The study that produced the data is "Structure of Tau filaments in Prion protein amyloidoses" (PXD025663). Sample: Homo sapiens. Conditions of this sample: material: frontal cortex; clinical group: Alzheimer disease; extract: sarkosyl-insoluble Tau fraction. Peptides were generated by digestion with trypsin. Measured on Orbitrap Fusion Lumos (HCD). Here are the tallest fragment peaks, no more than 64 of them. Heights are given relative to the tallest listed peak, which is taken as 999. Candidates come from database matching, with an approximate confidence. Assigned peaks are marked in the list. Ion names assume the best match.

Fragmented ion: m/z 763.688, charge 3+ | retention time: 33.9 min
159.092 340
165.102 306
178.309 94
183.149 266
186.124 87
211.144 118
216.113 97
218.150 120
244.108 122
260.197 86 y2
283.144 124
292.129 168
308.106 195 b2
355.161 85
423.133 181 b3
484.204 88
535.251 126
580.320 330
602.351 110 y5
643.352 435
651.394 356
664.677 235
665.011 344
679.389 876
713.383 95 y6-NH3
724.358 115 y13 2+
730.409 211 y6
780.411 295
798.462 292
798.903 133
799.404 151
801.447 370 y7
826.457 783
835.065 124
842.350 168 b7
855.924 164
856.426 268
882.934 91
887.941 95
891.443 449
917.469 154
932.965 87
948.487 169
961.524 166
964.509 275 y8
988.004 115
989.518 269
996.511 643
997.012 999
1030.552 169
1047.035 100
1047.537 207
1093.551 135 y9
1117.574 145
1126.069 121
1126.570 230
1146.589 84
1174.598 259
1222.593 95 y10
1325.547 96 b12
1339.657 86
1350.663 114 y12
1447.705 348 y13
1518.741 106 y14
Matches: {"FC(+57.02)DYGKAPGAEEYAQQDVLK": "high, 99%"}
Modified residues: carbamidomethylation on C2
Calculated monoisotopic mass: 2288.0419 Da
Share of listed intensity explained: 19%
Cleavages seen: 12 of 19
Species: Homo sapiens
Precursor neutral mass: 2288.042 Da